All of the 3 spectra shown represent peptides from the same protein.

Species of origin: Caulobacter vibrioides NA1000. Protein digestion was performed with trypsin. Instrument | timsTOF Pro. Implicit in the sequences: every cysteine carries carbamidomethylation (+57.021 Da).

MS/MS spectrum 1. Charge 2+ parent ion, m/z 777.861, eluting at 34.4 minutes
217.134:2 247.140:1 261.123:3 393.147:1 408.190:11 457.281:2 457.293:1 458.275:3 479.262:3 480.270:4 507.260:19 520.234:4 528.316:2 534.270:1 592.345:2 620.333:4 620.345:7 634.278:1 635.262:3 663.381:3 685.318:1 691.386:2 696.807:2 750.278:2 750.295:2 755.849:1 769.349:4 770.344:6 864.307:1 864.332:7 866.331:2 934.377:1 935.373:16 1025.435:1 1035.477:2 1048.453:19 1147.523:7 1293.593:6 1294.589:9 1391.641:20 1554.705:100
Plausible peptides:
* YPFVLANDDTQ(+0.98)DR: 0.95
Matched peaks: 520.23 (y4) | 635.26 (y5) | 750.30 (y6) | 864.33 (y7) | 935.37 (y8) | 1048.45 (y9) | 1147.52 (y10) | 1294.59 (y11) | 1391.64 (y12) | 261.12 (b2) | 408.19 (b3) | 507.26 (b4) | 620.35 (b5) | 691.39 (b6) | 1035.48 (b9) | 479.26 (a4) | 592.35 (a5) | 663.38 (a6) | 769.35 (p-NH3++) | 1554.71 (p) | 457.28 (PFVL internal) | 528.32 (PFVLA internal)

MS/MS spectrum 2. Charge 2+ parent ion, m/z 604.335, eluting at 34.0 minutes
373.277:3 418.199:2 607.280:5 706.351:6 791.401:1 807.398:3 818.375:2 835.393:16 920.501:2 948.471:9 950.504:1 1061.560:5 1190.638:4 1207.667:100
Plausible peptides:
* RTDSFVQ(+0.98)ILK: 0.99
Matched peaks: 373.28 (y3) | 950.50 (y8) | 607.28 (b5) | 706.35 (b6) | 835.39 (b7) | 418.20 (b7++) | 948.47 (b8) | 1061.56 (b9) | 818.38 (b7-NH3) | 807.40 (a7) | 1207.67 (p)

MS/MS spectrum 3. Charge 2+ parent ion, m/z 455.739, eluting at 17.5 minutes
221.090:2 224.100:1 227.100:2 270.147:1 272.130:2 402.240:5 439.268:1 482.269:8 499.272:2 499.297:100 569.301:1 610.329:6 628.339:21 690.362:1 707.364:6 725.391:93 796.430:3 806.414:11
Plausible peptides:
* NAPEPLNR: 0.99
Matched peaks: 402.24 (y3) | 499.30 (y4) | 628.34 (y5) | 725.39 (y6) | 796.43 (y7) | 482.27 (y4-NH3) | 610.33 (y5-H2O) | 227.10 (PE internal)

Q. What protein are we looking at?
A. SapC surface layer protein (CCNA_00215, A0A0H3C4Q7).

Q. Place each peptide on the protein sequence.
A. NAPEPLNR (18-25), YPFVLANDDTQDR (107-119), RTDSFVQILK (166-175).

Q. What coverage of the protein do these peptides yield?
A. 12% coverage, from 31 of 262 residues.